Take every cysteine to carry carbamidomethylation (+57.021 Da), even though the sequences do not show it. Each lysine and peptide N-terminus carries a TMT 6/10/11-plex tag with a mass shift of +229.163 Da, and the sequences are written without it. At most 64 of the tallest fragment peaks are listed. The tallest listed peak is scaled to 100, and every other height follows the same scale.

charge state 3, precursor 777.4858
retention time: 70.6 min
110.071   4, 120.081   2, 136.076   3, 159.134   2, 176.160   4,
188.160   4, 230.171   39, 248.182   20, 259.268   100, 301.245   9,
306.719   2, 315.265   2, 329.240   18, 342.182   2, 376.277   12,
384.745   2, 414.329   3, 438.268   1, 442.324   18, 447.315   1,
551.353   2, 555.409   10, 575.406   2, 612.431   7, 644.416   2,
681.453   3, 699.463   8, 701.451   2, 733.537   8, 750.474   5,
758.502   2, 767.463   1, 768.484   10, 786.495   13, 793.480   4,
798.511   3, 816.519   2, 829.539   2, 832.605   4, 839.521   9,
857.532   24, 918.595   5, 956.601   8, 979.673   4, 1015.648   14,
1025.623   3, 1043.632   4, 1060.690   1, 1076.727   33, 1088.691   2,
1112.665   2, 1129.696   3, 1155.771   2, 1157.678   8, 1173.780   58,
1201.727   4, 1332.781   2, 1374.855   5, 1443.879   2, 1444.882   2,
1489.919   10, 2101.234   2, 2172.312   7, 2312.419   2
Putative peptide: VILGSSAVSNPPFVKK - 99%
Modified residues: only the fixed ones
Share of listed intensity explained: 60%
Bond coverage: 15 of 15
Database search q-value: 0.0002
Protein: 1-(5-phosphoribosyl)-5-[(5-phosphoribosylamino)methylideneamino] imidazole-4-carboxamide isomerase (hisA, O35006)
Fragment ions:
120.081	imm F
230.171	intact tag
301.245	a1
329.240	b1
342.182	int. PPF
376.277	y1
414.329	a2
442.324	b2
555.409	b3
612.431	b4
644.416	y7 2+
681.453	b5-H2O
699.463	b5
733.537	y2
758.502	a6
768.484	b6-H2O
786.495	b6
798.511	int. PPFVK
829.539	a7
832.605	y3
839.521	b7-H2O
857.532	b7
956.601	b8
979.673	y4
1025.623	b9-H2O
1043.632	b9
1076.727	y5
1157.678	b10
1173.780	y6
1374.855	y8

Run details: The sample originates from Bacillus subtilis PY79. Sample details: strain: PY79; material: mature spores; extract: high pH reversed-phase peptide fraction; fraction: 8. The proteins underwent trypsin digestion. The mass spectrometer was Orbitrap Fusion.